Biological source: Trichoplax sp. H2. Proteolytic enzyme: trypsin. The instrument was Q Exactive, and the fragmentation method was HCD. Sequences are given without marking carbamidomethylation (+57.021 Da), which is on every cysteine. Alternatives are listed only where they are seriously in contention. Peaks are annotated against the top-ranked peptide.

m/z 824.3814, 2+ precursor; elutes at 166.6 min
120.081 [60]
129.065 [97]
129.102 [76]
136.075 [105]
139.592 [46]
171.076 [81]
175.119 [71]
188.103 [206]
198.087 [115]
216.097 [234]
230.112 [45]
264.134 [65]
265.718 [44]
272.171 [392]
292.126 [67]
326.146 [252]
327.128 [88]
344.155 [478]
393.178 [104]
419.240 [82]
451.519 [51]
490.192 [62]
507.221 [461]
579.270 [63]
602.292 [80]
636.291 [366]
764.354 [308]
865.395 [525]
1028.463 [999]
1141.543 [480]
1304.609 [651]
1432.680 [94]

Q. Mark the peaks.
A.
120.081 → immonium F
136.075 → immonium Y
175.119 → y(1)+
188.103 → a(2)+
198.087 → b(2)-H2O+
216.097 → b(2)+
230.112 → int(TQ)
264.134 → int(QY-CO)
272.171 → y(2)+
292.126 → int(QY)
326.146 → b(3)-H2O+
327.128 → b(3)-NH3+
344.155 → b(3)+
393.178 → int(TQY)
419.240 → y(3)+
490.192 → b(4)-NH3+
507.221 → b(4)+
579.270 → y(4)+
602.292 → b(5)-H2O+
636.291 → y(5)+
764.354 → y(6)+
865.395 → y(7)+
1028.463 → y(8)+
1141.543 → y(9)+
1304.609 → y(10)+

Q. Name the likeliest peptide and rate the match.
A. NTQYIYTQGCFPR (99%)

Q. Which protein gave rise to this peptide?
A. Tetraspanin (TRIADDRAFT_58643, B3S398, Trichoplax adhaerens), residues 207 to 219.

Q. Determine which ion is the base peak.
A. mz=1028.463; ion=y(8)+; description=the last 8 residues (YTQGCFPR), charge 1+

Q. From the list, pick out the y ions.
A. y1, y2, y3, y4, y5, y6, y7, y8, y9 and y10.

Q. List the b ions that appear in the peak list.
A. b2, b3 and b4.